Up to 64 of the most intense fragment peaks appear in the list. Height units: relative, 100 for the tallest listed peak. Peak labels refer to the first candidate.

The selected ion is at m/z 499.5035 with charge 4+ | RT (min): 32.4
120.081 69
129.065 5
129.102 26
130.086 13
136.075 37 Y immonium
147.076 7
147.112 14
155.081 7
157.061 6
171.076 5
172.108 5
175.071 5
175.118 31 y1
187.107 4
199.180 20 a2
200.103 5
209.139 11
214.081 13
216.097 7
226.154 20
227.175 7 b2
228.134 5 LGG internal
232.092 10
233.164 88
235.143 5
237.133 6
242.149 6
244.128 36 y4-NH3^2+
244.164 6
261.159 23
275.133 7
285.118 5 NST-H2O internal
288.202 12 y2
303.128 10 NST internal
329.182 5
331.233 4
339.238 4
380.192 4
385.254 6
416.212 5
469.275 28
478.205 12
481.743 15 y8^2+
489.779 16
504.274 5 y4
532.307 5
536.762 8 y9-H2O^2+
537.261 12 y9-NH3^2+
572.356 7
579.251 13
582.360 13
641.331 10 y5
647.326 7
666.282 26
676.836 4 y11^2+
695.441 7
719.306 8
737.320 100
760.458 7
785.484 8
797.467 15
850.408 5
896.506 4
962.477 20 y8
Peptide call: LLGGNSTYVQPSHHSEIR [90%]
Modified residues: none | Elemental formula: C86H135N27O28 | Theoretical neutral mass: 1993.9970 Da | Share of listed intensity explained: 26% | Backbone bonds with an ion: 7 of 17 | From protein: sn-1-specific diacylglycerol lipase ABHD11 (Abhd11, Q8K4F5) | Protein's organism: Mus musculus | Measured neutral mass: 1993.985 Da | Cleavage: one end was not made by the enzyme | Residues the ladder does not order: G3-T7, Y8-Q10, P11-H13, S15-E16

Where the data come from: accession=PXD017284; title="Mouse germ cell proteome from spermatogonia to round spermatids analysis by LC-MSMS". Sampled organism(s): Mus musculus. Experimental condition: material: male germ cells; fraction: fraction 3. enzyme=trypsin. Spectra were acquired by HCD fragmentation; the instrument was Q Exactive HF.